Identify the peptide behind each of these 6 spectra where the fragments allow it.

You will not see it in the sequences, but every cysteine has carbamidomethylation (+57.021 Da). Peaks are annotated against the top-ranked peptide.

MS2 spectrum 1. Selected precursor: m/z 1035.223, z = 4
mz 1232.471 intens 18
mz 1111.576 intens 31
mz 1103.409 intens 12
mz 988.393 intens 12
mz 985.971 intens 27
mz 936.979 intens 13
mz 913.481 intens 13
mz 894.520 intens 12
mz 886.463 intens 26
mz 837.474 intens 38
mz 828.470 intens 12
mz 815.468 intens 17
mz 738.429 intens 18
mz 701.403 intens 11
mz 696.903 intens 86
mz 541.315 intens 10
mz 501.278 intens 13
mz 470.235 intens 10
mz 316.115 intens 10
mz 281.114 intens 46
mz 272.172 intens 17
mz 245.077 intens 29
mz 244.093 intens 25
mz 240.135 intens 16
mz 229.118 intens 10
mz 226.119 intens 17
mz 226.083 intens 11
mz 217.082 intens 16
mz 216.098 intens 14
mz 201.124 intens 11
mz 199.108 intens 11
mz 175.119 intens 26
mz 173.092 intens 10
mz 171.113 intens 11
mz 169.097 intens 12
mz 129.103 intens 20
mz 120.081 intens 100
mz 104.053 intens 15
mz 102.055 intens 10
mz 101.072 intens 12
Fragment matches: 101.072 imm(Q); 102.055 imm(E); 104.053 imm(M); 175.119 y1; 217.082 a2; 245.077 b2; 316.115 b3; 541.315 y10++; 696.903 y13++; 738.429 y14-H3PO4++; 837.474 y16-H3PO4++; 886.463 y16++; 988.393 b9; 1232.471 b11
Peptide: DEASEDRNADEMGDSVSDLSQLPTT[Phospho]PTISTRPGPTPLR isolated at M+2 (0.85); alternatively anything else (0.15)
Formula: C166H272N49O70PS; Cleavages seen: 8 of 37; Measured neutral mass: 4136.863 Da (M+2 peak); Residues whose order the peaks leave open: D1-E2, S4-A9, D10-E11, M12-L22, P23-T25, P26-I28, S29-L37

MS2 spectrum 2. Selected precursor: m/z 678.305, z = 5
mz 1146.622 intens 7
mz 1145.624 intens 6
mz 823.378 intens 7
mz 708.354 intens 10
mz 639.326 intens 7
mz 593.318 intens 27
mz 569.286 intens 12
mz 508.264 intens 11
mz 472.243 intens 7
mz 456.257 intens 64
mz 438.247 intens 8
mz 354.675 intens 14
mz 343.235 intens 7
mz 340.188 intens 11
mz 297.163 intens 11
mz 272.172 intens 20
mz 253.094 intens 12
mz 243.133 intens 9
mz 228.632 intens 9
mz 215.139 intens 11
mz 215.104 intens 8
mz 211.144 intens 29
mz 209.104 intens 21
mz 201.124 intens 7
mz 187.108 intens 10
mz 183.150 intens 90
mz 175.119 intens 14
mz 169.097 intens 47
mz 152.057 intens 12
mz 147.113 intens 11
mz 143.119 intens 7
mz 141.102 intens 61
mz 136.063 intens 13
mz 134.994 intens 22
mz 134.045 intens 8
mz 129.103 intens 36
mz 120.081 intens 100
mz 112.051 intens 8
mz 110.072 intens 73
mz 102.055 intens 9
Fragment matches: 102.055 imm(E); 110.072 imm(H); 141.102 a2; 169.097 b2; 175.119 y1; 183.150 internal-PI-CO; 187.108 internal-VD-CO; 211.144 internal-PI; 215.104 internal-VD; 215.139 internal-IE-CO; 228.632 y4++; 243.133 internal-IE; 253.094 internal-DH; 272.172 y2; 297.163 y5++; 340.188 internal-PIE; 354.675 y6++; 438.247 y4-H2O; 456.257 y4; 472.243 y12+++; 569.286 y15+++; 593.318 y5; 639.326 y11++; 823.378 y7
Peptide: PAPIEEGSNT[Phospho]PGRQS[Phospho]PGHHIELVDDHPSPR isolated at M+1 (0.55); alternatively PAPIEEGS[Phospho]NTPGRQS[Phospho]PGHHIELVDDHPSPR isolated at M+1 (0.20); alternatively PAPIEEGS[Phospho]NT[Phospho]PGRQSPGHHIELVDDHPSPR isolated at M+1 (0.15)
Measured neutral mass: 3386.489 Da (M+1 peak)

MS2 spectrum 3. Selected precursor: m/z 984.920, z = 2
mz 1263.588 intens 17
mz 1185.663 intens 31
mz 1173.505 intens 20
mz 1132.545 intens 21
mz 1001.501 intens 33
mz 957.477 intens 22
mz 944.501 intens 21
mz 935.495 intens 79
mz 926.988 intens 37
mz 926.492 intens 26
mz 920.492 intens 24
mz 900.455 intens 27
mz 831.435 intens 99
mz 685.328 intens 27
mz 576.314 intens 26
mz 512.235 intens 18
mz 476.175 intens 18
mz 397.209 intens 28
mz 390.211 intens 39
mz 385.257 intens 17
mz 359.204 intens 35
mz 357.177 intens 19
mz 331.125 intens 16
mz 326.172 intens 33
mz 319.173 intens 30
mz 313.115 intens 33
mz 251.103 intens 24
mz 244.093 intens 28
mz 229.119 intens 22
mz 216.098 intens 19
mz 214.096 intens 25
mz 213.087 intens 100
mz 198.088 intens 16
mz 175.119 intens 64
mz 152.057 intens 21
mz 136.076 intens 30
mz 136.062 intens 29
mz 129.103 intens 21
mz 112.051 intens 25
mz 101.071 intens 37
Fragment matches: 101.071 imm(Q); 136.076 imm(Y); 175.119 y1; 198.088 internal-AGS-H2O; 216.098 internal-AGS; 229.119 b2; 313.115 internal-DQS-H2O; 319.173 y3; 331.125 internal-DQS; 357.177 b3; 390.211 y4; 576.314 y6; 831.435 y9; 900.455 y10-H3PO4; 1001.501 y11-H3PO4; 1132.545 y12-H3PO4; 1263.588 y13-H3PO4
Peptide: IDQSYMMTS[Phospho]PSASVAGSR isolated at M+1 (0.95)
Formula: C77H127N22O32PS2; Cleavages seen: 7 of 17; Measured neutral mass: 1967.825 Da (M+1 peak); Residues whose order the peaks leave open: I1-D2, S4-S9, P10-A12, S13-V14, G16-S17

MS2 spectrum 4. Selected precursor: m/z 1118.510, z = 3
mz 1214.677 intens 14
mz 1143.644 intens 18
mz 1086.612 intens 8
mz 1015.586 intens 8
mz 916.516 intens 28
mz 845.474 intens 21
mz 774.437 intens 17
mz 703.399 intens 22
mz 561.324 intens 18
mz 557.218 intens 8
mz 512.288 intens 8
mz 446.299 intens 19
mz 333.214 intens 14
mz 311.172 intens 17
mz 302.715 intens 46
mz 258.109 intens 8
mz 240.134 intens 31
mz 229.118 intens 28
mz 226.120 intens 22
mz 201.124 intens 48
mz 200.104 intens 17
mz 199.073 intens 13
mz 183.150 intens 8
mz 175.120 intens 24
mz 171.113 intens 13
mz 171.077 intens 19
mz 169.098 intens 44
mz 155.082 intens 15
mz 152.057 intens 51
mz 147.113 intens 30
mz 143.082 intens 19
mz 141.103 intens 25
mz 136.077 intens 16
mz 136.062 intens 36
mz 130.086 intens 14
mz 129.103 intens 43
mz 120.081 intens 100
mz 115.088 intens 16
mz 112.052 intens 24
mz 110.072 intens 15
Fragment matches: nothing assigned
Peptide: unassigned
Measured neutral mass: 3352.508 Da

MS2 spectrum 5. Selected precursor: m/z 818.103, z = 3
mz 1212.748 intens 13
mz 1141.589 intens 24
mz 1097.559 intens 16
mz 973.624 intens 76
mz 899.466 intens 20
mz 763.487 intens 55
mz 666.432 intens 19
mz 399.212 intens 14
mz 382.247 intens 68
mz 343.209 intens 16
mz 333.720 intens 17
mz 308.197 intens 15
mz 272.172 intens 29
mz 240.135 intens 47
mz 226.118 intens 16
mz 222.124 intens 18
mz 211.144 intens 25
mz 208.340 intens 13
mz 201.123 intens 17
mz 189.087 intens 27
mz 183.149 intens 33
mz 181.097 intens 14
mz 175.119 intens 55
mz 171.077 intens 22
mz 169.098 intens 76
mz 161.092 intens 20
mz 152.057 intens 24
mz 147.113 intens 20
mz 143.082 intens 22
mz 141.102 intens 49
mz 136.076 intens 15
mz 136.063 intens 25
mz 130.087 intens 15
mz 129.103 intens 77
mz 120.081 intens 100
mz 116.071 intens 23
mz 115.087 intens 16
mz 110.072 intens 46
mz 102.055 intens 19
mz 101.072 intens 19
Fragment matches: 102.055 imm(E); 161.092 a2; 171.077 b2-H2O; 175.119 y1; 189.087 b2; 240.135 internal-PAA; 308.197 internal-PLP; 333.720 y6++; 343.209 y3; 382.247 y7++; 666.432 y6; 763.487 y7; 899.466 b9-H3PO4; 973.624 y9; 1141.589 b11-H3PO4; 1212.748 y12
Peptide: TSRVLS[Phospho]SADLEPAAPLPPLIPAR isolated at M+1 (0.30); alternatively TS[Phospho]RVLSSADLEPAAPLPPLIPAR isolated at M+1 (0.25); alternatively TSRVLSS[Phospho]ADLEPAAPLPPLIPAR isolated at M+1 (0.20); alternatively T[Phospho]SRVLSSADLEPAAPLPPLIPAR isolated at M+1 (0.15)
Measured neutral mass: 2451.287 Da (M+1 peak)

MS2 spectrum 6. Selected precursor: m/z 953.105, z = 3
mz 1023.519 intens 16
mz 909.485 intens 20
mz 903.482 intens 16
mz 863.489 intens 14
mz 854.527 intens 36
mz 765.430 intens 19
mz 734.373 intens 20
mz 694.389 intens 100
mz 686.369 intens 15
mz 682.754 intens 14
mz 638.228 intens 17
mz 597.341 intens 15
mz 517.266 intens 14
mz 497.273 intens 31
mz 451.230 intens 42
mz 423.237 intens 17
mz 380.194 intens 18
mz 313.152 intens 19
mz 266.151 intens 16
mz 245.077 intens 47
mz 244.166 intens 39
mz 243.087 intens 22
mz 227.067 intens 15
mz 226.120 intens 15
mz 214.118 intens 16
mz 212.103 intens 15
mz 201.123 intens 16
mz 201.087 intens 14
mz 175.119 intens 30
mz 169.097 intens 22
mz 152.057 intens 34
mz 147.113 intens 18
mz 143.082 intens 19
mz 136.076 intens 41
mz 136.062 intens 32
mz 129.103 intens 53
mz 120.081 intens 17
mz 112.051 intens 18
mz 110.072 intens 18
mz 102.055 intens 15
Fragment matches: 129.103 y1-H2O; 147.113 y1; 214.118 internal-AAA; 244.166 y2; 266.151 internal-APP; 313.152 b4-H2O; 380.194 internal-PPAN; 451.230 internal-PPANA; 517.266 b6; 597.341 y6; 694.389 y7; 765.430 y8; 909.485 y10; 1023.519 y11
Peptide: ATSAVSGTS[Phospho]GNT[Phospho]VAAAIAAANGSAPPANAPK isolated at M+2 (0.15); alternatively ATS[Phospho]AVS[Phospho]GTSGNTVAAAIAAANGSAPPANAPK isolated at M+2 (0.10); alternatively ATSAVSGT[Phospho]S[Phospho]GNTVAAAIAAANGSAPPANAPK isolated at M+2 (0.10); alternatively ATSAVSGT[Phospho]SGNT[Phospho]VAAAIAAANGSAPPANAPK isolated at M+2 (0.10); alternatively anything else (0.55)
Measured neutral mass: 2856.293 Da (M+2 peak)

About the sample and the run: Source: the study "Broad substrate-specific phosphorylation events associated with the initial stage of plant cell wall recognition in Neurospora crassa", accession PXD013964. Organism(s): Neurospora crassa. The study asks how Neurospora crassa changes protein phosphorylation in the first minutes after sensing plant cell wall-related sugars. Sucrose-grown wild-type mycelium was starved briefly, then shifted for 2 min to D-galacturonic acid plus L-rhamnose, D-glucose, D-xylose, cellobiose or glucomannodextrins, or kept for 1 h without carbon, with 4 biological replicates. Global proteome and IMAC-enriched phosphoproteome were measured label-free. Cleavage enzyme: trypsin. Acquisition instrument: Q Exactive.